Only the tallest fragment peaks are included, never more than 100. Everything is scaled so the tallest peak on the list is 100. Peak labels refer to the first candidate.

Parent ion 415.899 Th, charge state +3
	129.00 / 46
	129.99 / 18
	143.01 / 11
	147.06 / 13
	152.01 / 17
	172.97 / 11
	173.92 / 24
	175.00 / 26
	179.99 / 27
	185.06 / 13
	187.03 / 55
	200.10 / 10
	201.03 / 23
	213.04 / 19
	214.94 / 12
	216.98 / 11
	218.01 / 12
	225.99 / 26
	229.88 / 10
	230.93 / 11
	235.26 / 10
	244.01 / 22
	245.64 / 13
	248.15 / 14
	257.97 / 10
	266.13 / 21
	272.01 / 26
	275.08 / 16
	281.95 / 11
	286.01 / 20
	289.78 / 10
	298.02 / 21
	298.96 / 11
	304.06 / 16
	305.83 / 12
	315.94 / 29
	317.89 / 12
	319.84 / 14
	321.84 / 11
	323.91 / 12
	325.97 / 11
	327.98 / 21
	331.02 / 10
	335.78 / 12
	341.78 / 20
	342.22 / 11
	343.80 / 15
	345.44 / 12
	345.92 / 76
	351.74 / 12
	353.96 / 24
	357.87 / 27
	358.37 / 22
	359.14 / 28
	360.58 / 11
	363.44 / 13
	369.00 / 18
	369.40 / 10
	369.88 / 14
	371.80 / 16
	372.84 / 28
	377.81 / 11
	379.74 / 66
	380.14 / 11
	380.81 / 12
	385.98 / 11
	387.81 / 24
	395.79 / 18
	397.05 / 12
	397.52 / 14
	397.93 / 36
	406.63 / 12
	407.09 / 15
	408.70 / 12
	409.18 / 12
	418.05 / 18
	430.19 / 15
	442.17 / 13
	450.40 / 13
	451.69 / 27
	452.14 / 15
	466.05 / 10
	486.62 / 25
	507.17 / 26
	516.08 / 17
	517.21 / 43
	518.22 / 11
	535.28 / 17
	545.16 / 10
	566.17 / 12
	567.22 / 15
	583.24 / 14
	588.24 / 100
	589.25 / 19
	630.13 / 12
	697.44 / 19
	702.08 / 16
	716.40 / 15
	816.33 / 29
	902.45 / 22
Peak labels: 175.00 is y1, 359.14 is y3, 430.19 is y4, 517.21 is y5, 588.24 is y6, 716.40 is y7, 902.45 is y9, 451.69 is y9++, 816.33 is b8, 408.70 is b8++, 187.03 is a2, 518.22 is y5 M+1, 589.25 is y6 M+1
Rank 1: LTEADKASALAR, probability 99%
Mods: none; Calculated mass: 1244.6725 Da; Share of listed intensity explained: 21%; Backbone bonds with an ion: 7 of 11

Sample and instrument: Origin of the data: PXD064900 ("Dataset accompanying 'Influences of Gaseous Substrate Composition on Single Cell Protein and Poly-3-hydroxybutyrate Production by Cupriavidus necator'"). The sample analysed here came from Cupriavidus necator H16. Sample details: strain: H16 (ATCC 17699); material: cell pellet; medium: defined minimal medium DSM 55 modified. Digest: trypsin. Analysis was carried out on Orbitrap Fusion Lumos. Fragment m/z values are accurate only to about 0.5.